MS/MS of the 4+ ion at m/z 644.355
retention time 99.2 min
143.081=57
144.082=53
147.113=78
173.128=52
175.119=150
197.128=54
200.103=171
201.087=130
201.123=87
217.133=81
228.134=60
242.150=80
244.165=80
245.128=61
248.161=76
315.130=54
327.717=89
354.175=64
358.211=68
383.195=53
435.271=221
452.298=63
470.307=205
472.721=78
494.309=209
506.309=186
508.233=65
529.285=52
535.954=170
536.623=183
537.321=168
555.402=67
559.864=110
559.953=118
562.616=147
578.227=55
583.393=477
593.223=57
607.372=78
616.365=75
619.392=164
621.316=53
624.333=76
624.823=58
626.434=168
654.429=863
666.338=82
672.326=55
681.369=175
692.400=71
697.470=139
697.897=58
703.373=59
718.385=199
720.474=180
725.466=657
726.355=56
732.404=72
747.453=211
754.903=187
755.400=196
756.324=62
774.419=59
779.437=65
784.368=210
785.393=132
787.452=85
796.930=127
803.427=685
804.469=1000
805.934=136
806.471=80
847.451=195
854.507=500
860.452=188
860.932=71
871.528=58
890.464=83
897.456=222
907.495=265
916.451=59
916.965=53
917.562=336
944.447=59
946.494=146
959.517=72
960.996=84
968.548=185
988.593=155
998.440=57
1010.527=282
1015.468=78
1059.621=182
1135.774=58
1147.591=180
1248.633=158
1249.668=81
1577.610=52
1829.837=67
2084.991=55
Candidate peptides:
#1 RVLTLAAENPFLTHLIC(+57.02)TFQTK selected as M+1 - fairly confident
Bond coverage: 16 of 21
Species: Homo sapiens
Observed mass: 2573.391 Da (M+1 peak)
Stretches of unproven order: R1-T4, T18-Q20
Assignments:
147.113: y1
248.161: y2
624.333: y5
784.368: y6
897.456: y7
1010.527: y8
1147.591: y9
383.195: y9^3+
1248.633: y10
624.823: y10^2+
681.369: y11^2+
754.903: y12^2+
803.427: y13^2+
535.954: y13^3+
860.452: y14^2+
470.307: b4
583.393: b5
654.429: b6
327.717: b6^2+
725.466: b7
854.507: b8
968.548: b9
358.211: y3-18
916.451: y15-17^2+
452.298: b4-18
626.434: a6
697.470: a7
143.081: internal AA
201.087: internal AE
217.133: internal PF-28
245.128: internal PF
315.130: internal AEN
755.400: y12^2+ isotope

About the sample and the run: Organism of origin: Homo sapiens. Sample details: strain: NB4; material: cells; medium: RPMI-1640; method: label-free nanoLC-MS/MS, Q Exactive, Top10 HCD. Proteins were subjected to digestion with trypsin. The experiment used HCD for fragmentation.